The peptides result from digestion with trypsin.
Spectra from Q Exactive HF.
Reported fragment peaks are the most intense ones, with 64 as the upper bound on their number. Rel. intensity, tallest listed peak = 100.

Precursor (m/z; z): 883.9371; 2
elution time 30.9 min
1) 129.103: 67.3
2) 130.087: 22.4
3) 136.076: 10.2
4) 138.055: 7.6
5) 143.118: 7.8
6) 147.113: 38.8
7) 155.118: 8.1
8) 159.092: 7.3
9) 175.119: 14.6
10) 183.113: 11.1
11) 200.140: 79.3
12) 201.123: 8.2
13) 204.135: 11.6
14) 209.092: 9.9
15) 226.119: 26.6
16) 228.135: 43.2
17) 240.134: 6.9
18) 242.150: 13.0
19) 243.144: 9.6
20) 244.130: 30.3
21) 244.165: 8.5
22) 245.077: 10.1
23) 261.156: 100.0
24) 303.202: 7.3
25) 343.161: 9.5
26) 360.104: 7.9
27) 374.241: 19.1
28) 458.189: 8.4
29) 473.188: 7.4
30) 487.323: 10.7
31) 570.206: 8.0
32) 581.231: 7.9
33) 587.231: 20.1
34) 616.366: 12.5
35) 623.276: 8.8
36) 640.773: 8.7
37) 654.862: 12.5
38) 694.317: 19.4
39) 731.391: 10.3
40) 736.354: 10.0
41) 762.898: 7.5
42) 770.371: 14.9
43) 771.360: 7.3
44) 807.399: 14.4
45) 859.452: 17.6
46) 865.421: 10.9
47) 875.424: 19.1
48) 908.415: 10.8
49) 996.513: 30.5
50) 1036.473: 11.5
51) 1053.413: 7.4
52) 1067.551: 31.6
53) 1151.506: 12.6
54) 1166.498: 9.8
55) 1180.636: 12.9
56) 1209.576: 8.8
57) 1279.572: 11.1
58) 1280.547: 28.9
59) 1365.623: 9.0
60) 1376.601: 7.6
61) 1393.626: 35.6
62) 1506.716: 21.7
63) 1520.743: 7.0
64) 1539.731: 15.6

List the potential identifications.
NLN(deam)DEIAHQDELINK, probability 99%

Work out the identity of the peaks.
{"y2": 261.156, "a2": 200.140, "y1-H2O": 129.103, "b2": 228.135, "y1": 147.113, "b12": 1393.626, "y9": 1067.551, "y8": 996.513, "y2-NH3": 244.130, "b11": 1280.547, "y1-NH3": 130.087, "b13": 1506.716, "b5": 587.231, "y3": 374.241, "prec-NH3(2+)": 875.424, "y7": 859.452, "y13": 1539.731, "y13(2+)": 770.371, "y10": 1180.636, "b10": 1151.506, "y5": 616.366, "b9": 1036.473, "b8": 908.415, "y4": 487.323, "y6": 731.391, "int(DE)": 245.077, "y2-H2O": 243.144, "b3": 343.161, "a12": 1365.623, "b11(2+)": 640.773, "b4": 458.189, "b5-NH3": 570.206, "int(N(deam)DE)": 360.104, "b12-NH3": 1376.601, "int(LN(deam)DE)": 473.188, "b7": 771.360}